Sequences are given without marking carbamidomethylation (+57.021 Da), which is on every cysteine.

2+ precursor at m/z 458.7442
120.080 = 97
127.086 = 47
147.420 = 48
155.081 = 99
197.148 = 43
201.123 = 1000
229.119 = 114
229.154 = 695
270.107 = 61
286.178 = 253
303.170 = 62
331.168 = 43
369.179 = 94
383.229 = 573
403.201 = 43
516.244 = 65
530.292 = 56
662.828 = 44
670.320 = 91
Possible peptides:
1. DLTGFPGPL | 0.99
Molecular formula: C43H65N9O13 | Intensity explained: 91% | Cleavages seen: 5 of 8 | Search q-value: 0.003 | Protein: Alpha-2-macroglobulin (A2M, P01023) | Location: 626-634 | Taxon: Homo sapiens | Cleavage: one end was not made by the enzyme | Residues the ladder does not order: D1-L2, T3-G4, P8-L9
Annotation: 120.080 immonium F, 127.086 internal PG-28, 155.081 internal PG, 201.123 a2, 229.119 b2, 229.154 y2, 286.178 y3, 369.179 b4-18, 383.229 y4, 403.201 internal TGFP, 516.244 b5-18, 530.292 y5, 670.320 b7-18

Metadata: Taxon: Homo sapiens. Sample details: material: L-PRF conditioned medium; extract: conditioned medium, 3 kDa ultrafiltration. Proteins were digested with trypsin. Mass spectrometer LTQ Orbitrap Elite, fragmentation HCD.